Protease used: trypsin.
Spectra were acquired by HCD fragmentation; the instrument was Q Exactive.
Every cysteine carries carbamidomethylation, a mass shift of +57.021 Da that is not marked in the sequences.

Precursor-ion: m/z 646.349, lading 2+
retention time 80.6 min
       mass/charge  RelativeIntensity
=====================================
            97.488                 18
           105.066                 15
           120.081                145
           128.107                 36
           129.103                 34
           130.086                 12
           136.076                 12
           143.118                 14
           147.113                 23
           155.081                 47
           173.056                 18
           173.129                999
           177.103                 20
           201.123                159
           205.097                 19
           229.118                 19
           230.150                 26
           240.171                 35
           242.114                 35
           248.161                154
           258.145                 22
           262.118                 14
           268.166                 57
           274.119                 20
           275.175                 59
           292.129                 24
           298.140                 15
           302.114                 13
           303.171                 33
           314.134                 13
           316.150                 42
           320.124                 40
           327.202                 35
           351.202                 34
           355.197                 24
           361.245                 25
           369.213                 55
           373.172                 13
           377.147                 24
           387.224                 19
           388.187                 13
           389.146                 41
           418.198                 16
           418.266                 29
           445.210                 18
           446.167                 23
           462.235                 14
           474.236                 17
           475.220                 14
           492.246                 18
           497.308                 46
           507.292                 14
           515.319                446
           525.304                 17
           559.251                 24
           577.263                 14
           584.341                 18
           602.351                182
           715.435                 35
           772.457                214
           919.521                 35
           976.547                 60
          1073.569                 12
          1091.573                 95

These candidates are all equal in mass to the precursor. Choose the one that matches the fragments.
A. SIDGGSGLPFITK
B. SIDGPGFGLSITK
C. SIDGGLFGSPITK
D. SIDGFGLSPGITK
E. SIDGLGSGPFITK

Answer: D

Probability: 99%
What each peak is:
imm F	120.081
y1-H2O	129.103
y1-NH3	130.086
y1	147.113
internal PG	155.081
internal DG	173.056
a2	173.129
internal GF-CO	177.103
b2	201.123
internal GF	205.097
internal ID	229.118
y2-H2O	230.150
internal SPG	242.114
y2	248.161
internal GLS	258.145
internal GFG	262.118
internal PGI	268.166
b3-H2O	298.140
b3	316.150
internal DGF	320.124
internal GLSP	355.197
y3	361.245
internal PGIT	369.213
b4	373.172
internal DGFG	377.147
y4	418.266
y5-H2O	497.308
y5	515.319
b6-H2O	559.251
b6	577.263
y6-H2O	584.341
y6	602.351
y7	715.435
y8	772.457
y9	919.521
y10	976.547
y11-H2O	1073.569
y11	1091.573